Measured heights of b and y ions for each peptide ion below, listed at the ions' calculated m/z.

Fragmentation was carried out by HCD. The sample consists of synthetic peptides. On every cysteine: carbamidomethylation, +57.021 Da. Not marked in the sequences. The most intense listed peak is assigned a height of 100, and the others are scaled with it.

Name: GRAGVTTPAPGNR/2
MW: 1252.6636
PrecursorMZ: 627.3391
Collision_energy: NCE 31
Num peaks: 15
175.119 49 y1
214.130 33 b2
285.167 4 b3
441.257 8 b5
443.236 39 y4
542.305 6 b6
611.326 82 y6
643.352 39 b7
712.374 27 y7
811.442 100 b9
813.421 61 y8
912.490 14 y9
969.511 23 y10
1040.548 58 y11
1079.559 42 b12

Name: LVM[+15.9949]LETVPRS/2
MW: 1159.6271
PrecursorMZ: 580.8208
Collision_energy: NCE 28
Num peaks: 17
106.050 16 y1
213.160 51 b2
262.151 3 y2
359.204 90 y3
360.195 89 b3
458.272 28 y4
473.279 19 b4
474.745 100 y8^2
524.279 33 y9^2
528.299 12 b9^2
559.320 80 y5
602.322 20 b5
688.362 80 y6
703.370 14 b6
801.446 79 y7
802.438 38 b7
948.482 74 y8

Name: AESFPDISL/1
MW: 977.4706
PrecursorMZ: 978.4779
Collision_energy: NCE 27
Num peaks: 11
201.087 10 b2
219.134 2 y2
288.119 12 b3
332.218 5 y3
435.187 6 b4
544.298 100 y5
647.267 7 b6
691.366 12 y6
760.351 11 b7
778.398 2 y7
847.383 2 b8

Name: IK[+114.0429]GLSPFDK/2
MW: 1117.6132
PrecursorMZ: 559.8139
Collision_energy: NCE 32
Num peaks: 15
147.113 17 y1
262.140 17 y2
356.229 9 b2
409.208 5 y3
413.251 8 b3
503.272 29 y8^2
506.261 39 y4
526.335 3 b4
593.293 17 y5
613.367 9 b5
706.377 5 y6
763.398 100 y7
857.488 3 b7
972.515 4 b8
1005.536 27 y8

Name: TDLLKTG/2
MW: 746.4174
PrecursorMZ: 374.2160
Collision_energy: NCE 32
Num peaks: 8
177.087 15 y2
217.082 75 b2
305.182 100 y3
330.166 8 b3
418.266 34 y4
531.350 22 y5
571.345 13 b5
646.377 16 y6

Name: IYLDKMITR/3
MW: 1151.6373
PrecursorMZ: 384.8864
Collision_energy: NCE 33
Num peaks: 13
175.119 62 y1
276.167 20 y2
277.155 12 b2
324.697 20 y5^2
382.210 12 y6^2
389.251 53 y3
438.752 14 y7^2
439.246 7 b7^2
520.291 97 y4
648.386 66 y5
763.413 100 y6
764.401 37 b6
876.497 15 y7

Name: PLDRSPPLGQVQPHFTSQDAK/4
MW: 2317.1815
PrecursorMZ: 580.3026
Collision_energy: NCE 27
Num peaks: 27
147.113 19 y1
211.144 14 b2
218.150 43 y2
285.156 19 b5^2
333.682 71 b6^2
382.208 57 b7^2
438.751 29 b8^2
467.261 10 b9^2
515.751 33 y9^2
531.291 29 b10^2
548.267 5 y5
569.304 24 b5
629.315 14 y11^2
644.854 5 b12^2
649.315 10 y6
666.357 5 b6
693.344 5 y12^2
701.020 14 b19^3
703.355 52 y19^3
721.855 100 y13^2
741.050 38 y20^3
778.397 43 y14^2
796.384 14 y7
826.923 29 y15^2
876.494 10 b8
1030.495 38 y9
1061.574 10 b10

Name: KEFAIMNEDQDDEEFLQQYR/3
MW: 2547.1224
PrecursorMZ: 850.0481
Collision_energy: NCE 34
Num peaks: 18
175.119 45 y1
258.145 17 b2
338.182 36 y2
405.213 12 b3
466.241 55 y3
476.250 21 b4
589.334 47 b5
594.299 100 y4
707.383 80 y5
720.375 19 b6
834.418 8 b7
854.452 83 y6
963.460 8 b8
983.495 44 y7
1078.487 13 b9
1112.537 16 y8
1227.564 11 y9
1342.591 7 y10

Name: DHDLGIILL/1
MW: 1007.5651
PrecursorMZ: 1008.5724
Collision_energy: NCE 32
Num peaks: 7
253.093 38 b2
368.120 57 b3
481.204 25 b4
538.226 89 b5
651.310 100 b6
764.394 41 b7
877.478 13 b8

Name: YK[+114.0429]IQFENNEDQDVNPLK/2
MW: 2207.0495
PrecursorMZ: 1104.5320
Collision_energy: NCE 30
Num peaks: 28
147.113 17 y1
260.197 10 y2
357.250 100 y3
406.208 79 b2
471.293 60 y4
519.293 89 b3
570.361 38 y5
647.351 22 b4
685.388 19 y6
794.420 17 b5
813.446 25 y7
819.855 4 b12^2
901.931 3 y15^2
923.462 12 b6
928.473 24 y8
1023.000 3 y16^2
1037.505 6 b7
1057.516 16 y9
1151.548 3 b8
1171.559 21 y10
1280.591 2 b9
1285.602 36 y11
1395.618 2 b10
1414.645 32 y12
1561.713 44 y13
1689.771 25 y14
1802.856 26 y15
1851.814 3 b14

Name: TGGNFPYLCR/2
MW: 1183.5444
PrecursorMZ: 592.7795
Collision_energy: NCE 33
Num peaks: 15
159.076 12 b2
175.119 6 y1
216.098 6 b3
330.141 14 b4
335.150 9 y2
354.679 8 y5^2
428.213 3 y6^2
448.234 7 y3
477.209 9 b5
611.297 11 y4
708.350 100 y5
855.418 14 y6
969.461 3 y7
1026.483 5 y8
1083.504 2 y9